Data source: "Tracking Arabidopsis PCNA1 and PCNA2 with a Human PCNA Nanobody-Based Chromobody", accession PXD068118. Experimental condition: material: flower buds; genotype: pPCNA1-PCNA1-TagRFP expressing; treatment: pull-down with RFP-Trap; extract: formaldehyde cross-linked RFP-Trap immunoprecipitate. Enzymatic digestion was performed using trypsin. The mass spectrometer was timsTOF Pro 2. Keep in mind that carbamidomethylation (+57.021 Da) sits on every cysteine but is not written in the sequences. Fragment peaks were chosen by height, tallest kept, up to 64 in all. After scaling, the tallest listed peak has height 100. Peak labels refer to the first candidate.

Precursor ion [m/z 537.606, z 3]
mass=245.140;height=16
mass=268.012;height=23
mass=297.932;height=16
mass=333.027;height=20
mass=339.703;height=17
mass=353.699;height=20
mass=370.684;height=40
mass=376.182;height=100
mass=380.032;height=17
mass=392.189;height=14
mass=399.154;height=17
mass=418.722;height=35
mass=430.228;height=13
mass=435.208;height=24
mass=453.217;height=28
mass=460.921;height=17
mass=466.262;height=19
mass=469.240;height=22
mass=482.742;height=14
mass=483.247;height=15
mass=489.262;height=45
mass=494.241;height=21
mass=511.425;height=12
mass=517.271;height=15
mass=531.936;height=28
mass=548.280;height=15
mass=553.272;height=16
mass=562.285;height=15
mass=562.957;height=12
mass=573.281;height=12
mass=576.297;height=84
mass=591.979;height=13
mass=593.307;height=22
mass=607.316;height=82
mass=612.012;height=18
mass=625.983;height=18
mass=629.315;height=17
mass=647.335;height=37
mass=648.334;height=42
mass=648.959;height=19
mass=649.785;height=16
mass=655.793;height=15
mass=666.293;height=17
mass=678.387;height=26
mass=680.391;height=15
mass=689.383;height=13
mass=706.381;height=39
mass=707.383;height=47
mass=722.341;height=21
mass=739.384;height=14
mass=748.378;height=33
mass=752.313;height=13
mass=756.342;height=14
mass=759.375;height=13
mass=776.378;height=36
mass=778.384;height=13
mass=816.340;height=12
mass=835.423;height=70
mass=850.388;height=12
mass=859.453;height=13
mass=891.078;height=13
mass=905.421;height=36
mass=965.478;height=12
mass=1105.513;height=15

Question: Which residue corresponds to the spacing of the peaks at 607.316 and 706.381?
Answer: Subtraction gives 99.065, which matches the residue mass of valine (V) (99.068).

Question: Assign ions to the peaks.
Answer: 376.18: y4+, 489.26: y5+, 245.14: y5++, 576.30: y6+, 647.34: y7+, 776.38: y8+, 905.42: y9+, 453.22: y9++, 494.24: b5+, 607.32: b6+, 706.38: b7+, 353.70: b7++, 835.42: b8+, 482.74: b9++, 629.32: y7-H2O+, 531.94: prec-NH3+++, 483.25: b9++ isotope

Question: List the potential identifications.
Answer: LGHADLVEEASLGDGK (99%)

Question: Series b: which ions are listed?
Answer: b5, b6, b7, b8 and b9.